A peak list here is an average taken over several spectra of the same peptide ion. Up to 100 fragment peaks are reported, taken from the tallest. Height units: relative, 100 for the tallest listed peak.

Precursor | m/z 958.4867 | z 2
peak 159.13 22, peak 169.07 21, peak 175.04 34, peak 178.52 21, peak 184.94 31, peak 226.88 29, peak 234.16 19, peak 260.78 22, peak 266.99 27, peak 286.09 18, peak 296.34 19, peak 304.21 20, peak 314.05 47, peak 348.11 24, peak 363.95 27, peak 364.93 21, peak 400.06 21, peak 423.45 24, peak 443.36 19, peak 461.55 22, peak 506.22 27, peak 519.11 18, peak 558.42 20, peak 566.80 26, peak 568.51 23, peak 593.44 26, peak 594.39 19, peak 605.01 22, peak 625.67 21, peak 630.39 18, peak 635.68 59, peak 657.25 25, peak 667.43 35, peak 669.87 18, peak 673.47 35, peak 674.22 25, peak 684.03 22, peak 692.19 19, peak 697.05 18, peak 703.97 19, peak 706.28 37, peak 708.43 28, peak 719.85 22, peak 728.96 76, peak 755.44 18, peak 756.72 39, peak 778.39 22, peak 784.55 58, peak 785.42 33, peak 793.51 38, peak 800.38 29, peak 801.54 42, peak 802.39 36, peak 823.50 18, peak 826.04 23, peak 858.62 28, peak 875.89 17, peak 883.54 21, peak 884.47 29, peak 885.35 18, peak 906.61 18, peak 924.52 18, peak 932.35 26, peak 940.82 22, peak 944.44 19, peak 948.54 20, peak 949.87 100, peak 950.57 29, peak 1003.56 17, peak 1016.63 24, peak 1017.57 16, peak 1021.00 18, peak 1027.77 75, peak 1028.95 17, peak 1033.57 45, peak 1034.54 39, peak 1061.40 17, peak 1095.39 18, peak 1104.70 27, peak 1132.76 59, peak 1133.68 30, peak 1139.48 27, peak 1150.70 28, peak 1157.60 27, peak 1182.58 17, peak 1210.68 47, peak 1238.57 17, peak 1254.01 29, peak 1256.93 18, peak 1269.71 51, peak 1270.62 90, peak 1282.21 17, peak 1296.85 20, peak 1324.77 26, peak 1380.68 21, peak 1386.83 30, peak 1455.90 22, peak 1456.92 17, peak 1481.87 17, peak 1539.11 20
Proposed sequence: EALFWHVQQALSASNSK
Confidence in the match: 99%
Next best: nothing close
Formula: C86H130N24O26; Calculated monoisotopic mass: 1914.9588 Da; Matched intensity: 32%; Organism: Escherichia coli
Ion assignments: 159.13 [immonium W], 234.16 [y(2)], 286.09 [a(3)], 296.34 [b(3)-H2O], 314.05 [b(3)], 348.11 [y(3)], 443.36 [b(4)-H2O], 506.22 [y(5)], 566.80 [y(11)++], 593.44 [y(6)], 635.68 [y(12)++], 706.28 [y(7)], 784.55 [b(6)], 785.42 [b(6) M+1], 858.62 [y(15)++], 883.54 [b(7)], 949.87 [prec-H2O++], 1033.57 [y(10)], 1132.76 [y(11)], 1133.68 [y(11) M+1], 1139.48 [b(9)], 1210.68 [b(10)], 1269.71 [y(12)], 1455.90 [y(13)], 1456.92 [y(13) M+1], 1481.87 [b(13)]

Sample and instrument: Sampled organism(s): Escherichia coli. Ion dissociation was performed by HCD. MS2 resolution: low (0.5 m/z tolerance).